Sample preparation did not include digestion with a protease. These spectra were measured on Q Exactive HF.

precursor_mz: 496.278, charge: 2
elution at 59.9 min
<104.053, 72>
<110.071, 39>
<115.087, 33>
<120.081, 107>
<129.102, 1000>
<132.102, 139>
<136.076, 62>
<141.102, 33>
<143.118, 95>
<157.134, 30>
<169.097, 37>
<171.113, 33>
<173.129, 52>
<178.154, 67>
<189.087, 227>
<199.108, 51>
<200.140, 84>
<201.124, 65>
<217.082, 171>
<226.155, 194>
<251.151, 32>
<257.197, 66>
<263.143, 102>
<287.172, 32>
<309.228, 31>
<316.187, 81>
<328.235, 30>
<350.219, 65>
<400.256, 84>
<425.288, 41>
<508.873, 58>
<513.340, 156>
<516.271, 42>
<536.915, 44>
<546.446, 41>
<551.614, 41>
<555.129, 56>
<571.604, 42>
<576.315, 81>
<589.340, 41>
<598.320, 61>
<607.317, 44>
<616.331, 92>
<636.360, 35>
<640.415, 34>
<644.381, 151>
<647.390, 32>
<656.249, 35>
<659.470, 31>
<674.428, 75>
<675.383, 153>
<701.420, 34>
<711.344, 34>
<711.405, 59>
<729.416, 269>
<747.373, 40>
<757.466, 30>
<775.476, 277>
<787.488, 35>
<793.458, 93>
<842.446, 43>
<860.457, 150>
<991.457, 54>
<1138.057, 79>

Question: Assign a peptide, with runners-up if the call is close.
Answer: SETGKLIML
Confidence in the match: 99%
Close rivals: n/a

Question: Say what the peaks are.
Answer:
immonium M	104.053
y1	132.102
a2	189.087
b2	217.082
y2	263.143
int(TGK)	287.172
int(TGKL)	400.256
b6-H2O	598.320
b6	616.331
y6	674.428
a7	701.420
b7-H2O	711.405
b7	729.416
y7-H2O	757.466
y7	775.476
b8-H2O	842.446
b8	860.457